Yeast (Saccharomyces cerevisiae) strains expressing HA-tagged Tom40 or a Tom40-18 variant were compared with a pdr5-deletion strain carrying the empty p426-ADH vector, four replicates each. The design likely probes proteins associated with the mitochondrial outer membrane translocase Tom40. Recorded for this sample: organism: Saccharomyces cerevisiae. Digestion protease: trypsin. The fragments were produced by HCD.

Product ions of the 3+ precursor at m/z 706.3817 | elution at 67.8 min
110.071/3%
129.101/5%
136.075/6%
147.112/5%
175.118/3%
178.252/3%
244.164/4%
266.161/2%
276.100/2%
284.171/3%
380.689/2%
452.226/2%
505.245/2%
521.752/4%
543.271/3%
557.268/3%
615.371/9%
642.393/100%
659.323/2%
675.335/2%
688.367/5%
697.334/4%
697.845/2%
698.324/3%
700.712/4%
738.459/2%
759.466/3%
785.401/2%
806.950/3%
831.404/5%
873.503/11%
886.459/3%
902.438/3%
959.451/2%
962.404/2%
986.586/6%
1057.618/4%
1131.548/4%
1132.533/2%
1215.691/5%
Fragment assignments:
ion	m/z
y7	873.503
y8	986.586
y1-H2O	129.101
y1	147.112
b8	831.404
y11	1215.691
y9	1057.618
b11-H2O²⁺	521.752
b12	1131.548
precursor-NH3³⁺	700.712
b12-H2O²⁺	557.268
b9	902.438
y6	759.466
y16²⁺	806.950
b10	959.451
b6	659.323
b7²⁺	380.689
b4	505.245
Top hit: KTM(+15.99)QPGTAAGTAINEEILKK (secure, 99%)
Chemical formula: C90H157N25O31S | Monoisotopic mass: 2116.1198 Da | Mass error: +1.6 ppm | Matched intensity: 30% | Backbone bonds with an ion: 11 of 19 | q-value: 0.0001